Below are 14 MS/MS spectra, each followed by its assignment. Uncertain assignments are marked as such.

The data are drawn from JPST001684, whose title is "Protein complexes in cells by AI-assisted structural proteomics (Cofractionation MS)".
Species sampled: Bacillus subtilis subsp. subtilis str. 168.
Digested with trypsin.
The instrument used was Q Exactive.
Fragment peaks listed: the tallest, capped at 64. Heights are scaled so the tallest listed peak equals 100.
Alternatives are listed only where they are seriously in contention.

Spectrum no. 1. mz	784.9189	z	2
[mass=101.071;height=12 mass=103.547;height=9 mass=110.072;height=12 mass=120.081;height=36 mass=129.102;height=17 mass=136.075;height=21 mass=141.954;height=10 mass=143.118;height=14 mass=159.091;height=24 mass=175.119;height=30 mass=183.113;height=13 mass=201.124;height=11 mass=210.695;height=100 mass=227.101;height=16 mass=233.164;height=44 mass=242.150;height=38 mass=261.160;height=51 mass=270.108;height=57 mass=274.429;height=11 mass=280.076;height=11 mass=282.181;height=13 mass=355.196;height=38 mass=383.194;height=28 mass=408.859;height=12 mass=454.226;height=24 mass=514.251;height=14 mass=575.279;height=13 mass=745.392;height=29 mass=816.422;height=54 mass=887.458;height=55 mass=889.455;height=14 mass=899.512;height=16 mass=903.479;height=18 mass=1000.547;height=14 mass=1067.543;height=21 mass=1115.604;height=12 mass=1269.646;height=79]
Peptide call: LSVPGDIAAAVAE[+14.0157]ADR
ID confidence: 50%
Close rivals: LSVPGDIAAAVAEAD[+14.0157]R 35%; other 15%
Positional isomers that this scan does not fully resolve.
Observed mass: 1567.823 Da
Fragment ions, taking the likeliest candidate: {"175.119": "y_1", "183.113": "b_2-H2O", "201.124": "b_2", "242.150": "internal-AAV", "270.108": "internal-PGD", "282.181": "b_3-H2O", "383.194": "internal-PGDI", "575.279": "y_5", "745.392": "y_7", "816.422": "y_8", "887.458": "y_9", "1000.547": "y_10", "1269.646": "y_13"}

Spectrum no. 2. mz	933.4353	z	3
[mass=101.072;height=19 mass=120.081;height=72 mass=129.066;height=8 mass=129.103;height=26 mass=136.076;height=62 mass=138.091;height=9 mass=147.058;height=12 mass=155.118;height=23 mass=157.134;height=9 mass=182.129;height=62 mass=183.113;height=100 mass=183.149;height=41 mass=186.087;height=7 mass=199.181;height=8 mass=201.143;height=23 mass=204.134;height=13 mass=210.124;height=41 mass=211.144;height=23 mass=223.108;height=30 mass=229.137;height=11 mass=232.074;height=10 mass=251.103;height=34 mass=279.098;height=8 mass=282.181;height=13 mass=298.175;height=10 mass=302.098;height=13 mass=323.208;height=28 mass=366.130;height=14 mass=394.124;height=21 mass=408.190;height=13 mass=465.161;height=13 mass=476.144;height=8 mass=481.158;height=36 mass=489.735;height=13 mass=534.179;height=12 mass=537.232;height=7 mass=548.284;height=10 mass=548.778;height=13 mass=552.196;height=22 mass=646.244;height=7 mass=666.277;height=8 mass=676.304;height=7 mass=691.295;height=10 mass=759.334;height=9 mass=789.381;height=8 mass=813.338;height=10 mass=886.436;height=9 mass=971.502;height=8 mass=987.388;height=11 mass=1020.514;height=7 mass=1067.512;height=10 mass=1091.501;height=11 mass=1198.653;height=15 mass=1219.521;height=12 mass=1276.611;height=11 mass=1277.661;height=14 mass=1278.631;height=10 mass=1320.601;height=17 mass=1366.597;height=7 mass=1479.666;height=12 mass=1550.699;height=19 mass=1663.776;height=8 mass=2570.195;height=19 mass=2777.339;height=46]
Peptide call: NIPIAGAAGDQQSALFGQAC[+71.0371]FEEGM[+15.9949]GK as its M+1 isotope
ID confidence: 85%
Close rivals: other 15%
Observed mass: 2797.284 Da (M+1 peak)
Fragment ions: {"101.072": "immonium Q", "120.081": "immonium F", "129.103": "y_1-H2O", "204.134": "y_2", "210.124": "b_2-H2O", "408.190": "y_4", "537.232": "y_5", "666.277": "y_6", "813.338": "y_7", "987.388": "y_8", "1276.611": "b_14-H2O"}

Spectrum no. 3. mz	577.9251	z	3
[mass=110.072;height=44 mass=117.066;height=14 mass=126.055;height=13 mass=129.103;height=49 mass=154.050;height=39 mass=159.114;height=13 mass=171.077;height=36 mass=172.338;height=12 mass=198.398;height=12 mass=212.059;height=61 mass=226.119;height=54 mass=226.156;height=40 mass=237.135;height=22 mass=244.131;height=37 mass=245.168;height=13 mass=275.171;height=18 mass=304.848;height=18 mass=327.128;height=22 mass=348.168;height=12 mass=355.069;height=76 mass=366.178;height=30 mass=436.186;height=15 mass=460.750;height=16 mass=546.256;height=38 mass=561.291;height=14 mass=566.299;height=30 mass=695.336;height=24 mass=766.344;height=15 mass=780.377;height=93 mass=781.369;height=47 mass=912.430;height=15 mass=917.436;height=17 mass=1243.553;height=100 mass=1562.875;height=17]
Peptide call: GSVMNPNDHPHGGGE[+14.0157]GR
ID confidence: 35%
Close rivals: other 65%
Observed mass: 1730.753 Da
Fragment ions: {"110.072": "immonium H", "117.066": "a_2", "226.119": "b_3-H2O", "244.131": "b_3", "546.256": "y_6", "780.377": "y_8", "917.436": "y_9", "1243.553": "y_12"}

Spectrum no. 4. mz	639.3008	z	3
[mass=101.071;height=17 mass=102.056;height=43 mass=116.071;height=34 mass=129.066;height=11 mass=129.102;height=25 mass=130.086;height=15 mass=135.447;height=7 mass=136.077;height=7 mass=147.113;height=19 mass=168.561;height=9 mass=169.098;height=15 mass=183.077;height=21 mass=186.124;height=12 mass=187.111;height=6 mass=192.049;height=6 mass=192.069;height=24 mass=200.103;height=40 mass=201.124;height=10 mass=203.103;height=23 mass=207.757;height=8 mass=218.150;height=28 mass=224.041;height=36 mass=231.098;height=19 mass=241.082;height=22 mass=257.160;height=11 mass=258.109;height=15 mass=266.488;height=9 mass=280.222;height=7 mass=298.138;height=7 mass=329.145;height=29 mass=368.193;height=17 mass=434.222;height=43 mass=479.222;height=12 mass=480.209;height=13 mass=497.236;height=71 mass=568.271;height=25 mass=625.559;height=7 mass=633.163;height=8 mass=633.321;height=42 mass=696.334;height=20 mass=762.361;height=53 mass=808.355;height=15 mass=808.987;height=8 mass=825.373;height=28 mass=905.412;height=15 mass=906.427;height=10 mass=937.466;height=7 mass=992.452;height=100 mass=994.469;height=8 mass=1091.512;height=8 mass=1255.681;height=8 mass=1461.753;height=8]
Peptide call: QAEPAAQEVSE[+14.0157]EAQSEAK
ID confidence: 85%
Close rivals: other 15%
PTMs: methylation on E11 | Formula: C78H126N22O34 | Calculated monoisotopic mass: 1914.8807 Da | Intensity explained: 75% | Bonds covered: 13 of 17 | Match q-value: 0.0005 | Observed mass: 1914.881 Da
Fragment ions: {"101.071": "a_1", "102.056": "immonium E", "129.102": "y_1-H2O", "130.086": "y_1-NH3", "147.113": "y_1", "169.098": "internal-PA", "183.077": "b_2-NH3", "200.103": "b_2", "201.124": "y_2-NH3", "203.103": "internal-SE[+14.0157]-CO", "218.150": "y_2", "231.098": "internal-SE[+14.0157]", "258.109": "internal-QE", "298.138": "internal-AEP", "329.145": "b_3", "368.193": "internal-PAAQ", "434.222": "y_4", "479.222": "b_5-H2O", "480.209": "b_5-NH3", "497.236": "b_5", "568.271": "b_6", "633.321": "y_6", "696.334": "b_7", "762.361": "y_7", "808.355": "b_8-NH3", "825.373": "b_8", "905.412": "y_8", "906.427": "b_9-H2O", "992.452": "y_9", "1091.512": "y_10"}

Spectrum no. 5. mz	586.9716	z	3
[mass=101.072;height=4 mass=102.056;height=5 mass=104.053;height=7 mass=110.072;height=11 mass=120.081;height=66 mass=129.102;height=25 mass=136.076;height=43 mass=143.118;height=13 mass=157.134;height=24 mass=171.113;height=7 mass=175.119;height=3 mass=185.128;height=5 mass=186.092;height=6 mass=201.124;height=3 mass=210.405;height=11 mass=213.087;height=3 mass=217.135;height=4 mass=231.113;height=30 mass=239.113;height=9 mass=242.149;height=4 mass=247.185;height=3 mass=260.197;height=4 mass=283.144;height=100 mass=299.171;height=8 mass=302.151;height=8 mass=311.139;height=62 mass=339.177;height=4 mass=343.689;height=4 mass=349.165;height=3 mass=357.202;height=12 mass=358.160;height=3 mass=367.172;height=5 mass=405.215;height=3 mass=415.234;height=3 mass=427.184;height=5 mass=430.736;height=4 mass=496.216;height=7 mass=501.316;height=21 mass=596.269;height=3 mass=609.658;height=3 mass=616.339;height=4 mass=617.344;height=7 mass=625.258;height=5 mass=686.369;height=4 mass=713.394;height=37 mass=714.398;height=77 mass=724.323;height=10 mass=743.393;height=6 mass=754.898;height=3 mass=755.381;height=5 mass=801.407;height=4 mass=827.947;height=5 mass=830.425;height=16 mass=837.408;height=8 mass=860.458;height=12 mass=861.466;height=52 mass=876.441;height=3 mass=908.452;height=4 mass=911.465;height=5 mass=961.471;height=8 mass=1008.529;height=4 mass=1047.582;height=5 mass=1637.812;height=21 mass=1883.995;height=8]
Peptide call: GIQVGTEIMSGPE[+14.0157]ADIK
ID confidence: 25%
Close rivals: GIQVGTEIMSGPEAD[+14.0157]IK 15%; other 60%
Positional isomers that this scan does not fully resolve.
Observed mass: 1757.893 Da
Fragment ions, taking the likeliest candidate: {"101.072": "immonium Q", "102.056": "immonium E", "104.053": "immonium M", "129.102": "y_1-H2O", "143.118": "a_2", "171.113": "b_2", "260.197": "y_2", "299.171": "b_3", "343.689": "y_6++", "686.369": "y_6", "743.393": "y_7", "830.425": "y_8", "911.465": "b_9-H2O", "961.471": "y_9"}

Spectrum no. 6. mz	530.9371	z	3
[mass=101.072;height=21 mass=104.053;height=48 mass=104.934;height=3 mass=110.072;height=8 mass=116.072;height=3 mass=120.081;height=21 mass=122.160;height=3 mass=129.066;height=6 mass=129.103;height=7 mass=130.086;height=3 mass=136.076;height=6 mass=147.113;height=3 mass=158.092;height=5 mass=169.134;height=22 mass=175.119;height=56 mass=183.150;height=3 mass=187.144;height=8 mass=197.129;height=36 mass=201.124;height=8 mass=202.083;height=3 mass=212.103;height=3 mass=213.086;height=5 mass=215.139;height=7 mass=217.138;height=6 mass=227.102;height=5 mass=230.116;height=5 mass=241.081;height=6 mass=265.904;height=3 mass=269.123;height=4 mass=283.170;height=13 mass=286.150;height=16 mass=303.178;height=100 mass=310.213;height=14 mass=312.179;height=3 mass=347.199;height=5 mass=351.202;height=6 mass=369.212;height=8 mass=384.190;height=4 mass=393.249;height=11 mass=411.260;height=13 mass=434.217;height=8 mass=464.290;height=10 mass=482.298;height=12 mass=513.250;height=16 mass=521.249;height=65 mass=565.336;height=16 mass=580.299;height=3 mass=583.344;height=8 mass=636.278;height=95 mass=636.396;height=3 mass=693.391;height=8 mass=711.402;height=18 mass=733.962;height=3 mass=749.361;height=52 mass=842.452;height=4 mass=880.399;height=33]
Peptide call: PVITATQMLDSMQR
ID confidence: 99%
PTMs: none | Formula: C66H115N19O22S2 | Calculated monoisotopic mass: 1589.7905 Da | Intensity explained: 79% | Bonds covered: 12 of 13 | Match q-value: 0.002 | Observed mass: 1589.789 Da
Fragment ions: {"101.072": "immonium Q", "104.053": "immonium M", "158.092": "y_1-NH3", "169.134": "a_2", "175.119": "y_1", "187.144": "internal-IT-CO", "197.129": "b_2", "215.139": "internal-IT", "286.150": "y_2-NH3", "303.178": "y_2", "310.213": "b_3", "393.249": "b_4-H2O", "411.260": "b_4", "434.217": "y_3", "464.290": "b_5-H2O", "482.298": "b_5", "521.249": "y_4", "565.336": "b_6-H2O", "583.344": "b_6", "636.278": "y_5", "693.391": "b_7-H2O", "711.402": "b_7", "749.361": "y_6", "842.452": "b_8", "880.399": "y_7"}

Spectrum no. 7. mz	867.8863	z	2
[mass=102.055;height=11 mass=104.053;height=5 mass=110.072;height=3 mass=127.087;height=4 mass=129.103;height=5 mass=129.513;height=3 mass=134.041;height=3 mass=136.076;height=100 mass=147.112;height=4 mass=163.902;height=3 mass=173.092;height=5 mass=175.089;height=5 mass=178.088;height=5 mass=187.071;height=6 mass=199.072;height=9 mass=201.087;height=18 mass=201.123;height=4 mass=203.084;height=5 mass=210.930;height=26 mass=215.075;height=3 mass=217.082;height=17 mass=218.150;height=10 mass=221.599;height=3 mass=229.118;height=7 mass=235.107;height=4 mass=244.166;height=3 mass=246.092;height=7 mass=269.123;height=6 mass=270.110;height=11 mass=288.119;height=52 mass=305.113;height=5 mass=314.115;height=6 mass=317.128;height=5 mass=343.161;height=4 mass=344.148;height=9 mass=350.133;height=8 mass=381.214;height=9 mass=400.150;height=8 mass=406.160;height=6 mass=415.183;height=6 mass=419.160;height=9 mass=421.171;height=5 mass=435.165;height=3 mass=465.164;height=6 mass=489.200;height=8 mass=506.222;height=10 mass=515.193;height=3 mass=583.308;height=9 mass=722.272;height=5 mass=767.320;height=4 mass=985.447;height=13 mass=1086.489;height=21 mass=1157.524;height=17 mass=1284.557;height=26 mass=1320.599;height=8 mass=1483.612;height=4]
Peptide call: no confident match
Observed mass: 1733.758 Da

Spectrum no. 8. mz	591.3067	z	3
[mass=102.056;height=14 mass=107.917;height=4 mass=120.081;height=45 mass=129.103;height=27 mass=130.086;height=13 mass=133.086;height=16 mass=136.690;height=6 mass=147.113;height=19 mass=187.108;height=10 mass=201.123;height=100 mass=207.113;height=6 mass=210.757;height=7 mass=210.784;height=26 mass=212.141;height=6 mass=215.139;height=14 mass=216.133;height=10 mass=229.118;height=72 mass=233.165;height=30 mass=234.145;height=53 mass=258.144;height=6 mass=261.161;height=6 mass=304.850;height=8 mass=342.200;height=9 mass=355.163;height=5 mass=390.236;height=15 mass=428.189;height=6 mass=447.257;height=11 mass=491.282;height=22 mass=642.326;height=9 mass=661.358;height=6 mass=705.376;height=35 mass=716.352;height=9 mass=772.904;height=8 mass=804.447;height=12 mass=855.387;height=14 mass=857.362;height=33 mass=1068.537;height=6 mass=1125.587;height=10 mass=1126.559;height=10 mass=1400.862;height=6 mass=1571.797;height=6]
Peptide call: VEIFSAGEIVDVTGVSK with a sodium ion in place of a proton (+21.982 Da) (unlocalised)
ID confidence: 90%
Observed mass: 1770.898 Da
Fragment ions: {"102.056": "immonium E", "120.081": "immonium F", "129.103": "y_1-H2O", "130.086": "y_1-NH3", "147.113": "y_1", "187.108": "y_4-NH3++", "201.123": "a_2", "216.133": "y_2-H2O", "229.118": "b_2", "233.165": "internal-IF-CO", "234.145": "y_2", "258.144": "internal-VTG", "261.161": "internal-IF", "342.200": "b_3", "390.236": "y_4", "491.282": "y_5", "642.326": "y_13++", "705.376": "y_7", "804.447": "y_8", "855.387": "b_8"}

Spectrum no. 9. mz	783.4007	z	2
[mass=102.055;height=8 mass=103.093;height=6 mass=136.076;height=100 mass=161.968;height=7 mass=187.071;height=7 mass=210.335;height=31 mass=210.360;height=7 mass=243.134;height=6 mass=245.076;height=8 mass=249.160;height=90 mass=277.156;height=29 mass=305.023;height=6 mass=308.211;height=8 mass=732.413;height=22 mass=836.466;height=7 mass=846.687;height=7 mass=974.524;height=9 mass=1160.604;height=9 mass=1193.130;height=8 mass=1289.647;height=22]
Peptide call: none found
Observed mass: 1564.787 Da

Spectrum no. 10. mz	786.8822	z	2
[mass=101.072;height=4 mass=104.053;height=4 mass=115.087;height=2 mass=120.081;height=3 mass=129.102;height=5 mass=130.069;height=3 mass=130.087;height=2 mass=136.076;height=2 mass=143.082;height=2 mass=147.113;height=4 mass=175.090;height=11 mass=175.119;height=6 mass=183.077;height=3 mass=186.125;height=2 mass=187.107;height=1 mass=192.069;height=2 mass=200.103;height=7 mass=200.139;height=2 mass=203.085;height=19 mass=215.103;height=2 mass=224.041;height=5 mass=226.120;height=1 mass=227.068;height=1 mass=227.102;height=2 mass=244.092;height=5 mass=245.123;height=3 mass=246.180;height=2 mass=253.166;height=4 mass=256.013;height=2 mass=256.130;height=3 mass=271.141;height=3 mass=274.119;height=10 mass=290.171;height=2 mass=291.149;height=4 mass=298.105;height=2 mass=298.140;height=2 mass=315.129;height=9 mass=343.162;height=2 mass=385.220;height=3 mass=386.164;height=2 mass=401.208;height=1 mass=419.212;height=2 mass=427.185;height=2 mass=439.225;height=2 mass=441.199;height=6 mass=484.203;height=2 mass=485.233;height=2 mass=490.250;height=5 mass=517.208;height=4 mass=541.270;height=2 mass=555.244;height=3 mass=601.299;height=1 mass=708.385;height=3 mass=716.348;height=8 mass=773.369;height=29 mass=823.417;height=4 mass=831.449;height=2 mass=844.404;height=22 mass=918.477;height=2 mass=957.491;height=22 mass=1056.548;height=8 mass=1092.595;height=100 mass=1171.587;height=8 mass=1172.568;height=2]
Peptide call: MAAQDVLAGPEAEE[+14.0157]K
ID confidence: 85%
Close rivals: other 15%
PTMs: methylation on E14 | Formula: C66H109N17O25S | Calculated monoisotopic mass: 1571.7501 Da | Intensity explained: 54% | Bonds covered: 12 of 14 | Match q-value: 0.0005 | Observed mass: 1571.750 Da
Fragment ions: {"101.072": "immonium Q", "104.053": "immonium M", "115.087": "internal-AA-CO", "129.102": "y_1-H2O", "130.087": "y_1-NH3", "143.082": "internal-AA", "147.113": "y_1", "175.090": "a_2", "187.107": "internal-DV-CO", "200.103": "internal-AQ", "203.085": "b_2", "215.103": "internal-DV", "226.120": "internal-AGP", "227.102": "internal-PE", "244.092": "internal-QD", "271.141": "internal-AAQ", "274.119": "b_3", "290.171": "y_2", "298.140": "internal-PEA", "315.129": "internal-AQD", "343.162": "internal-QDV", "386.164": "internal-AAQD", "401.208": "y_3-H2O", "419.212": "y_3", "427.185": "internal-PEAE", "490.250": "y_4", "517.208": "b_5", "716.348": "y_6", "773.369": "y_7", "844.404": "y_8", "957.491": "y_9", "1056.548": "y_10", "1171.587": "y_11"}

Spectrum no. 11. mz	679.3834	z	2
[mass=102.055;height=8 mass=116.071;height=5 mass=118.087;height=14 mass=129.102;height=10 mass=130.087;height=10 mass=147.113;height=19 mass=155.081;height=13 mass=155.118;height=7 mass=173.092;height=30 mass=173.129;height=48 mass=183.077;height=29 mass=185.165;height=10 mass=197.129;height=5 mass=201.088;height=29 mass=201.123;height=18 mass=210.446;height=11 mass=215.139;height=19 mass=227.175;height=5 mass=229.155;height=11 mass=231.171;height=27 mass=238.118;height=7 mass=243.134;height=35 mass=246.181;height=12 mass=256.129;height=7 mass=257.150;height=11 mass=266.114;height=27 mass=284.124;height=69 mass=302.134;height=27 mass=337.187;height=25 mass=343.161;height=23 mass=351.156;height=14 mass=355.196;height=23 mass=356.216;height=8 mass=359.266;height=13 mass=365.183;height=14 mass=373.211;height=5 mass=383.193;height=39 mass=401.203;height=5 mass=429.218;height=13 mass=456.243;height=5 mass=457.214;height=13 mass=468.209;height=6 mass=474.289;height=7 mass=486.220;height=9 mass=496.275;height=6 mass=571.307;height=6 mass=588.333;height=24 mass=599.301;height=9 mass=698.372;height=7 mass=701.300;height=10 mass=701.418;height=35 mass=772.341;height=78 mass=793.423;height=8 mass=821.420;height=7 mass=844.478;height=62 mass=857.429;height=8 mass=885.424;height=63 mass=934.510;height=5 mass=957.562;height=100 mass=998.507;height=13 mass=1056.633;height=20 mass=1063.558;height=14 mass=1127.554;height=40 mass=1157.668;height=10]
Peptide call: EATVLE[+14.0157]LNDLVK
ID confidence: 90%
PTMs: methylation on E6 | Formula: C60H104N14O21 | Calculated monoisotopic mass: 1356.7500 Da | Intensity explained: 56% | Bonds covered: 10 of 11 | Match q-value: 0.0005 | Observed mass: 1356.752 Da
Fragment ions: {"102.055": "a_1", "129.102": "y_1-H2O", "130.087": "y_1-NH3", "147.113": "y_1", "173.092": "a_2", "173.129": "internal-TV-CO", "183.077": "b_2-H2O", "201.088": "b_2", "201.123": "internal-TV", "229.155": "y_2-NH3", "246.181": "y_2", "257.150": "internal-LE[+14.0157]", "284.124": "b_3-H2O", "302.134": "b_3", "343.161": "internal-LND", "356.216": "internal-VLE[+14.0157]", "359.266": "y_3", "373.211": "a_4", "383.193": "b_4-H2O", "401.203": "b_4", "456.243": "internal-LNDL", "474.289": "y_4", "486.220": "internal-E[+14.0157]LND", "496.275": "b_5-H2O", "571.307": "y_5-NH3", "588.333": "y_5", "701.418": "y_6", "844.478": "y_7", "957.562": "y_8", "1056.633": "y_9", "1157.668": "y_10"}

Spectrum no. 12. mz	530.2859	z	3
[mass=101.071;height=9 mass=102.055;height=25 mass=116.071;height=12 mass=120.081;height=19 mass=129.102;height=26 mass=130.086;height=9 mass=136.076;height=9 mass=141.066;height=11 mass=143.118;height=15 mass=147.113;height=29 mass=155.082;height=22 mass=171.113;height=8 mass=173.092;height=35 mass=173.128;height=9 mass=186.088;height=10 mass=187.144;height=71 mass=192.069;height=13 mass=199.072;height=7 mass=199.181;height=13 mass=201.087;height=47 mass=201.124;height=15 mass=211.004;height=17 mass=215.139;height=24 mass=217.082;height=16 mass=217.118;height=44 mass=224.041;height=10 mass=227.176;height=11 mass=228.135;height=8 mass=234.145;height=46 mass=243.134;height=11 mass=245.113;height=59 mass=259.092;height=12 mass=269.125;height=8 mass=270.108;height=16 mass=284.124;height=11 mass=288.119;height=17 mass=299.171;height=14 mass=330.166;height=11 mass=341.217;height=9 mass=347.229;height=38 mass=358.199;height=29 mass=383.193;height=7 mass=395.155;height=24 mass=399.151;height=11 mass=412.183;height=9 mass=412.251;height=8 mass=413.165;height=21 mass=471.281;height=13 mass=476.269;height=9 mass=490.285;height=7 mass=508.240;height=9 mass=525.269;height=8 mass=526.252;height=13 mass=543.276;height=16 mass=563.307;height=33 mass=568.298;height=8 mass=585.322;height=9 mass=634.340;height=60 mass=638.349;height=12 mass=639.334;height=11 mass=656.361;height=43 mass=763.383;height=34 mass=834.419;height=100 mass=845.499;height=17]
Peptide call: TE[+14.0157]LINAVAEASELSK
ID confidence: 90%
PTMs: methylation on E2 | Formula: C68H117N17O26 | Calculated monoisotopic mass: 1587.8356 Da | Intensity explained: 71% | Bonds covered: 13 of 14 | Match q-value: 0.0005 | Observed mass: 1587.836 Da
Fragment ions: {"102.055": "immonium E", "129.102": "y_1-H2O", "130.086": "y_1-NH3", "143.118": "internal-AV-CO", "147.113": "y_1", "171.113": "internal-AV", "173.092": "internal-AE-CO", "173.128": "internal-LS-CO", "186.088": "internal-NA", "199.072": "internal-SE-H2O", "199.181": "internal-LI-CO", "201.087": "internal-AE", "201.124": "internal-LS", "215.139": "internal-EL-CO", "217.082": "internal-SE", "217.118": "a_2", "227.176": "internal-LI", "228.135": "internal-IN", "234.145": "y_2", "243.134": "internal-EL", "245.113": "b_2", "270.108": "internal-EAS-H2O", "288.119": "internal-EAS", "299.171": "internal-INA", "330.166": "internal-SEL", "341.217": "internal-LIN", "347.229": "y_3", "358.199": "b_3", "471.281": "b_4", "476.269": "y_4", "563.307": "y_5", "568.298": "b_5-NH3", "585.322": "b_5", "634.340": "y_6", "638.349": "b_6-H2O", "639.334": "b_6-NH3", "656.361": "b_6", "763.383": "y_7", "834.419": "y_8"}

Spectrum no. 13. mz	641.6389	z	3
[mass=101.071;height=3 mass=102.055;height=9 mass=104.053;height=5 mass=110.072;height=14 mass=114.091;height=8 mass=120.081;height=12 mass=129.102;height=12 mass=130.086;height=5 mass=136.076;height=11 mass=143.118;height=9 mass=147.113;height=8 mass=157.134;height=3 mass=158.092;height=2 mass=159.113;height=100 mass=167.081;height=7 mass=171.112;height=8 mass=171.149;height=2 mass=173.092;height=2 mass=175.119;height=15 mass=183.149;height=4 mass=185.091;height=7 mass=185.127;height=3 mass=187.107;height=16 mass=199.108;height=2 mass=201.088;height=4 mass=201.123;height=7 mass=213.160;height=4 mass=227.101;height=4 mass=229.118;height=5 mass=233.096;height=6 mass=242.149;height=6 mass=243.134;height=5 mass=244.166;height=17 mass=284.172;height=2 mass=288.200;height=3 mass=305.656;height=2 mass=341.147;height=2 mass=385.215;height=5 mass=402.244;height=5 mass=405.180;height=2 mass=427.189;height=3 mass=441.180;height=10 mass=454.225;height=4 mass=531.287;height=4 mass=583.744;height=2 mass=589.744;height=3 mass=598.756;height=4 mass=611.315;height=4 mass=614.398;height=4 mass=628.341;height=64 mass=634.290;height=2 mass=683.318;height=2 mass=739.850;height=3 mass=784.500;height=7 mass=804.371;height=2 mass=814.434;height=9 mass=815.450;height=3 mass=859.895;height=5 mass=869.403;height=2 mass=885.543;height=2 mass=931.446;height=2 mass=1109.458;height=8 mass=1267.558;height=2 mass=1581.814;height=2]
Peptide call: SVEELVADLDSVPENIR, carrying a calcium ion in place of two protons (+37.947 Da) at an undetermined site
ID confidence: 90%
Observed mass: 1921.895 Da
Fragment ions: {"102.055": "immonium E", "143.118": "internal-VA-CO", "158.092": "y_1-NH3", "159.113": "a_2", "171.112": "internal-VA", "175.119": "y_1", "187.107": "b_2", "199.108": "internal-PE-CO", "201.123": "internal-VE-CO", "213.160": "internal-LV", "227.101": "internal-PE", "229.118": "internal-VE", "243.134": "internal-EL", "288.200": "y_2", "385.215": "y_3-NH3", "402.244": "y_3", "427.189": "b_4-H2O", "454.225": "internal-PENI", "531.287": "y_4", "589.744": "y_10-NH3++", "611.315": "y_5-NH3", "628.341": "y_5", "683.318": "y_12++", "739.850": "y_13++", "804.371": "y_14++", "814.434": "y_7", "859.895": "y_15-H2O++", "1109.458": "b_10"}

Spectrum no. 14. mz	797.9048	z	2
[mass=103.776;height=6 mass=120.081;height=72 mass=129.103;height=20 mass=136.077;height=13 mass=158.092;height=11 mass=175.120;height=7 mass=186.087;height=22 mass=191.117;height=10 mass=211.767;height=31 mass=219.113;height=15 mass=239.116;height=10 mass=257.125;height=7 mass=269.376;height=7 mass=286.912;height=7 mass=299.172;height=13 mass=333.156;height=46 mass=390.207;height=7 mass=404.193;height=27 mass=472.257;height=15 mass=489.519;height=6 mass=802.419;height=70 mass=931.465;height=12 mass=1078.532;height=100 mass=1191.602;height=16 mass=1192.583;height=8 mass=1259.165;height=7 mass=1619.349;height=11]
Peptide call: FANAIFEPLW[+15.9949]TNR
ID confidence: 70%
Close rivals: FANAIFEP[+15.9949]LWTNR 5%; other 25%
Positional isomers that this scan does not fully resolve.
Observed mass: 1593.795 Da
Fragment ions, taking the likeliest candidate: {"120.081": "immonium F", "158.092": "y_1-NH3", "175.120": "y_1", "186.087": "internal-AN", "191.117": "a_2", "219.113": "b_2", "257.125": "internal-ANA", "299.172": "internal-NAI", "333.156": "b_3", "390.207": "y_3", "404.193": "b_4", "802.419": "y_6", "931.465": "y_7", "1078.532": "y_8", "1191.602": "y_9"}